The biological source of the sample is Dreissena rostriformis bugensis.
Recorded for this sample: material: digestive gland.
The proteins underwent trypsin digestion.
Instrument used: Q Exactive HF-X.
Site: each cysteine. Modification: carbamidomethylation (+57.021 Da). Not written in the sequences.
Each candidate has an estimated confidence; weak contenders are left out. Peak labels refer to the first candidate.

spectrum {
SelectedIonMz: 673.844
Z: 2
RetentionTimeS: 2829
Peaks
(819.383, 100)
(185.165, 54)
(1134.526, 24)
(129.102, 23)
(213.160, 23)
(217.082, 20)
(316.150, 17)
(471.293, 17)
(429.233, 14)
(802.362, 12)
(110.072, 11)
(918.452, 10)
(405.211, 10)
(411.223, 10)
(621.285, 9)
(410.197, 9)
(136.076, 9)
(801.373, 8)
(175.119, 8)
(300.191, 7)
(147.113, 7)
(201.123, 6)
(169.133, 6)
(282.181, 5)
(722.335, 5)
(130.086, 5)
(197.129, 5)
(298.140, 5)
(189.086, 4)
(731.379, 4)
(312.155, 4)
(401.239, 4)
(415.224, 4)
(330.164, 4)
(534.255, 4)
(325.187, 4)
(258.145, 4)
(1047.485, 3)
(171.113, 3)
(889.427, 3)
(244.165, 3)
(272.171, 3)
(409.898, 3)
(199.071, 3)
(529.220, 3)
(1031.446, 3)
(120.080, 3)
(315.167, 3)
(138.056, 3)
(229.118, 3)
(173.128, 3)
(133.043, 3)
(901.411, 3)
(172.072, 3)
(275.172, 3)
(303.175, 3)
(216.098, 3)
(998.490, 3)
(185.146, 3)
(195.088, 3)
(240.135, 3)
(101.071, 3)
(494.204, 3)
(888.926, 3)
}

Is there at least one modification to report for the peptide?
None to report.

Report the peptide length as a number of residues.
The peptide has 13 residues.

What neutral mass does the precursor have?
Neutral mass = 2 × (m/z − 1.00728) = 1345.673 Da.

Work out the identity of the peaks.
129.102 is y1-H2O | 130.086 is y1-NH3 | 147.113 is y1 | 169.133 is VP-CO internal | 172.072 is NG internal | 173.128 is IS-CO internal | 185.165 is a2 | 189.086 is TS internal | 197.129 is VP internal | 199.071 is SE-H2O internal | 201.123 is IS internal | 213.160 is b2 | 217.082 is SE internal | 229.118 is EV internal | 282.181 is b3-H2O | 298.140 is SEV-H2O internal | 300.191 is b3 | 312.155 is ISE-H2O internal | 316.150 is SEV internal | 330.164 is ISE internal | 401.239 is a4 | 405.211 is y4 | 410.197 is y8^2+ | 411.223 is b4-H2O | 429.233 is b4 | 534.255 is y5 | 621.285 is y6 | 722.335 is y7 | 801.373 is y8-H2O | 802.362 is y8-NH3 | 819.383 is y8 | 918.452 is y9 | 1047.485 is y10 | 1134.526 is y11

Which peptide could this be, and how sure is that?
- VISEVPTSENGSK (firm, 99%)

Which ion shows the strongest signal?
The ion y8 gives the peak at m/z 819.383; it corresponds to the last 8 residues (PTSENGSK), charge 1+.